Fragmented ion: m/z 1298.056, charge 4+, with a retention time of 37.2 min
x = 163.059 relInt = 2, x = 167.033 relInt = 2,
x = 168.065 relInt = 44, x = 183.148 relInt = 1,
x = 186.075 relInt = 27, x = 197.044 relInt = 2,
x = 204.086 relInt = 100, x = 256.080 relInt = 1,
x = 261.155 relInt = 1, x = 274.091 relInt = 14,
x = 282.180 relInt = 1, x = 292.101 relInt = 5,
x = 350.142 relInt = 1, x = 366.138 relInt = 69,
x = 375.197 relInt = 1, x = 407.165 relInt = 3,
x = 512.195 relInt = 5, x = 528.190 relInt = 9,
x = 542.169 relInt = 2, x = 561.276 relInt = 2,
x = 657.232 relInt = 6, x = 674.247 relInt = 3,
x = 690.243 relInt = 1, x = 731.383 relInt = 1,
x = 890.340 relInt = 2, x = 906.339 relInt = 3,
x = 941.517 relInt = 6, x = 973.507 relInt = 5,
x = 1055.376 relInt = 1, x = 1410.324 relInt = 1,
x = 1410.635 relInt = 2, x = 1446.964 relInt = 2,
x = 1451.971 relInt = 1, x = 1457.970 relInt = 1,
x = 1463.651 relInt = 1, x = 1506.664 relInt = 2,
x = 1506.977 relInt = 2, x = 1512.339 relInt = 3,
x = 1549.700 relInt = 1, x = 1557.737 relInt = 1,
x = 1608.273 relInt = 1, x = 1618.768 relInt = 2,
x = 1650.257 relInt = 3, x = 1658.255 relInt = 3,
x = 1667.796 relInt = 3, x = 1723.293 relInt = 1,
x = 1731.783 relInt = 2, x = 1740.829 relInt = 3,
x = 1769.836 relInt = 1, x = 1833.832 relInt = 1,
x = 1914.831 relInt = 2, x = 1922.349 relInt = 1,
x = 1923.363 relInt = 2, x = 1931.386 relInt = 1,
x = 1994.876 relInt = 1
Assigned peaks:
m/z 168.07: HexNAc-2H2O oxonium
m/z 186.08: HexNAc-H2O oxonium
m/z 204.09: HexNAc oxonium
m/z 261.16: y(3)
m/z 282.18: int. PIA
m/z 366.14: HexHexNAc oxonium
m/z 375.20: y(4)
m/z 512.20: HexHexNAcFuc oxonium
m/z 528.19: Hex2HexNAc oxonium
m/z 561.28: y(5)
m/z 731.38: y(7)
m/z 906.34: b(7)
m/z 941.52: y(9)
m/z 1650.26: Y1^2
m/z 1723.29: Y1+Fuc^2
m/z 1994.88: Y5^2
First choice: M[+15.9949]HYDQSQPPYYNVTAMNVPIAVWNGGK plus an N-glycan near 2093 Da; its composition is open
Match confidence: fairly confident
Measured neutral mass: 5188.195 Da

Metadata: Proteins digested either in solution (ISD) or by protein aggregation capture (PAC); optional plasma pretreatments coded SMSC and RPR; LC-MS/MS proteomics. The protease here was trypsin. Fragment ions were generated by HCD.